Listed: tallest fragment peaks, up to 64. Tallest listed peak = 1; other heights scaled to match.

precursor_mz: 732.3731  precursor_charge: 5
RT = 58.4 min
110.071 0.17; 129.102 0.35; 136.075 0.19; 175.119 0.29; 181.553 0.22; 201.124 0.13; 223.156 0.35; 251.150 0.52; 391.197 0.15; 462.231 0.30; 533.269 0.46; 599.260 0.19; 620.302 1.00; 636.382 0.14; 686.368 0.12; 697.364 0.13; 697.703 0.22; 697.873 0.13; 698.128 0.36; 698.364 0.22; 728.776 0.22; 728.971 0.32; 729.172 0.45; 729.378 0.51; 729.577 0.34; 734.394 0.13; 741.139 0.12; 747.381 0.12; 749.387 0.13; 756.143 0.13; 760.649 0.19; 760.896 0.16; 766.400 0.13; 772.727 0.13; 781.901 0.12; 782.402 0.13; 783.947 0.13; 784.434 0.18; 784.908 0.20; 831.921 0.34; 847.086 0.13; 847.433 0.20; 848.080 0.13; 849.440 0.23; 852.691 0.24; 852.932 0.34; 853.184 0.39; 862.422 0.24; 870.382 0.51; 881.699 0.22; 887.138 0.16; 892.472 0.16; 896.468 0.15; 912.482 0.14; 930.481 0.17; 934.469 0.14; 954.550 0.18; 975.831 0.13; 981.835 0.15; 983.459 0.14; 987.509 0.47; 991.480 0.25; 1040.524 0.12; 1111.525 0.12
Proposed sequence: HLSC[Carbamidomethyl]TVGDLQTKIDGLEKTNSKLQEELSAATDR
Estimated confidence: 99%
PTMs: carbamidomethylation on C4
Elemental formula: C152H257N45O57S
Calculated mass: 3656.8316 Da
Matched intensity: 56%
Bonds covered: 17 of 32
Source protein: RUN and FYVE domain-containing protein 1 (RUFY1, Q96T51)
Taxon: Homo sapiens
Observed mass: 3656.829 Da
Matched peaks: 110.071: immonium H; 175.119: y1; 201.124: internal LS; 223.156: a2; 251.150: b2; 391.197: y3; 462.231: y4; 533.269: y5; 599.260: b5; 620.302: y6; 697.364: y19+++; 697.703: y19+++ isotope; 728.776: parent-H2O^5; 728.971: parent-NH3^5; 729.172: parent-NH3^5 isotope; 729.378: parent-NH3^5 2nd isotope; 729.577: parent-NH3^5 3rd isotope; 831.921: y15++; 862.422: y8; 870.382: b8; 892.472: y24+++; 934.469: b17++; 975.831: b26+++; 983.459: b9; 987.509: y27+++; 991.480: y9; 1040.524: b19-NH3++; 1111.525: b10

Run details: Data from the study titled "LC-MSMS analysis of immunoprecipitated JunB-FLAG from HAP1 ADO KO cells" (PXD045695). This one is from Homo sapiens. The study asks whether N-terminal cysteine proteins are acetylated by NatA or oxidised by the oxygen-sensing enzyme ADO. Here, FLAG-tagged JunB was immunoprecipitated from ADO knockout HAP1 cells treated with control siRNA or siRNA against NAA10 or NAA20, with two biological replicates each. The JunB N-terminal acetylation status was then determined by LC-MS/MS. Sample conditions: strain: HAP1; material: cells; genotype: ADO knockout, transfected with JUNB-FLAG plasmid; health: chronic myelogenous leukemia derived cell line; treatment: non-targeting control siRNA; dose: 25 nM siRNA; medium: IMDM; extract: JUNB-FLAG immunoprecipitation (Flag-Trap), Arg-C digest. Run on Orbitrap Eclipse, fragmented with HCD.